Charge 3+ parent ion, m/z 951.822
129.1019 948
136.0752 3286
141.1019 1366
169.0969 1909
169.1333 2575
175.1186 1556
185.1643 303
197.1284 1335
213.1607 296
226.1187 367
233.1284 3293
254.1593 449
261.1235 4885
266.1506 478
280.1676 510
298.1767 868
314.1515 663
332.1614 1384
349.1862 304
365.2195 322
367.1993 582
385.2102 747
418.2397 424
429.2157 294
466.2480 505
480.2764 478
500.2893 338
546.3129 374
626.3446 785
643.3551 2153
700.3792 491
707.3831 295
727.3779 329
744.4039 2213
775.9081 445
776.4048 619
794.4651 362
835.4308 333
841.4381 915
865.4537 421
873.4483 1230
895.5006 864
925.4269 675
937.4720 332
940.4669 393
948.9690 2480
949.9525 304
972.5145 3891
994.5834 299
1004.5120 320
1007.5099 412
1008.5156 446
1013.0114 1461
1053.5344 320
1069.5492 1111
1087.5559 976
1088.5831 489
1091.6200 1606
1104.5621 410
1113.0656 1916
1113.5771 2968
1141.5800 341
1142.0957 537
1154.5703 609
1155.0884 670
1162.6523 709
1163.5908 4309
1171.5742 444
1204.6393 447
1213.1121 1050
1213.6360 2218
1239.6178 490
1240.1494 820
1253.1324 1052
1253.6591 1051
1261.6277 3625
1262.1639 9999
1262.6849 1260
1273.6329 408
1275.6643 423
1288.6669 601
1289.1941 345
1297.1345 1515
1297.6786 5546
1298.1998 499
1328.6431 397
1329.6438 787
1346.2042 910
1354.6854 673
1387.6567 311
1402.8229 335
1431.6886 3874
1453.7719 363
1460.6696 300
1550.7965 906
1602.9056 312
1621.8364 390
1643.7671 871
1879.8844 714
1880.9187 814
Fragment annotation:
y1 +R	175.1186
y4 +GSV	418.2397
y6 +PQ	643.3551
y7 +T	744.4039
y8 +E	873.4483
y9 +V	972.5145
y10 +D	1087.5559
y11 +W	1273.6329
y13 +GT	1431.6886
y15 +PD	1643.7671
y17++ +PR	948.9690
y18++ +K	1013.0114
y19++ +L	1069.5492
y20++ +S	1113.0656
y21++ +T	1163.5908
y22++ +V	1213.1121
y23+++ +P	841.4381
b2 +YP	261.1235
b3 +A	332.1614
b4 +P	429.2157
b21++	1154.5703
y7-NH3	727.3779
y17-NH3	1879.8844
y17-NH3++	940.4669
y18-NH3++	1004.5120
y20-NH3++	1104.5621
y21-NH3++	1155.0884
y23-NH3++	1253.1324
y24-NH3++	1288.6669
b3-H2O	314.1515
a2	233.1284
internal PA-CO	141.1019
internal PA	169.0969
internal PV-CO	169.1333
internal PV	197.1284
internal PQ	226.1187
internal PR	254.1593
internal PAP	266.1506
internal PVT-H2O	280.1676
internal PVT	298.1767
internal PAPV	365.2195
internal PVTS	385.2102
immonium Y	136.0752
First choice: YPAPVTSLKPRPDGTWDVETPQGSVR
Confidence: secure, 99%
Mods: none | Share of listed intensity explained: 53% | Protein: Dimethylglycine dehydrogenase, mitochondrial (Dmgdh, Q9DBT9) | Protein positions: 208-233 | Residues whose order the peaks leave open: Y1-P2, P10-R11, P12-D13, G14-T15, G23-V25

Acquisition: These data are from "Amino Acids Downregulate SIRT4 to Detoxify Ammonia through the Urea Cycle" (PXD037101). Sample origin: Mus musculus. Sample details: material: liver; extract: carbamyl-lysine peptide immunoenrichment. Enzyme: trypsin. MS instrument: Orbitrap Fusion Lumos | fragmentation: HCD.